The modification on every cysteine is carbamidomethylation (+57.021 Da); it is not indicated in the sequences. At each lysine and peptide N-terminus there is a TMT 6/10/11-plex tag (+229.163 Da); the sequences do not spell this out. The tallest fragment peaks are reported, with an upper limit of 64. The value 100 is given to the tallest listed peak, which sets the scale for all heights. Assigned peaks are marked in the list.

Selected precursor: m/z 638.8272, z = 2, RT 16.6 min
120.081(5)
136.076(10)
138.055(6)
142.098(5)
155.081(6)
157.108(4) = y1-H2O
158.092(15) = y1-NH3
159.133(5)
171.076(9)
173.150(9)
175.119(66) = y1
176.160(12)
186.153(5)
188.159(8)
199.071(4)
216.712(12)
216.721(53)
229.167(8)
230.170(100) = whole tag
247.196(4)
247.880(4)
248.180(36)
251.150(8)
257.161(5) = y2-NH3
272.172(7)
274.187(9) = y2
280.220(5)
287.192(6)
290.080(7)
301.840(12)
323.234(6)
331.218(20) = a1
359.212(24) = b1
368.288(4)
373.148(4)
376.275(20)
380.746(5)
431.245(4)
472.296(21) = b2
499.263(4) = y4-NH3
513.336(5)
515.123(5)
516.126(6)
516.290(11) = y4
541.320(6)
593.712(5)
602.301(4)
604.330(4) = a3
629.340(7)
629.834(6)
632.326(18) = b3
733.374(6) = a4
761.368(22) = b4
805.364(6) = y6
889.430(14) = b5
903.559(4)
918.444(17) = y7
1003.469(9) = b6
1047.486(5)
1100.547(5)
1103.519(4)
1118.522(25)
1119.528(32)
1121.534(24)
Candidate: ELCEQNVR (99%)
Molecular formula: C49[13C]4H90N15[15N]O18S
Calculated monoisotopic mass: 1275.6444 Da
Mass error: -3.6 ppm
Intensity explained: 46%
Bonds covered: 7 of 7
Specificity: one end was not made by the enzyme
Order not shown by the fragments: none

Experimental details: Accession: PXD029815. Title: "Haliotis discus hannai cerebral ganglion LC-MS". Origin (species): Haliotis discus hannai. Conditions of this sample: run type: fraction series; material: cerebral ganglion; time of day: 00:00 (group D) and 12:00 (group L) mixed in TMT set. Protein digestion was performed with trypsin. Run on LTQ FT, fragmented with HCD.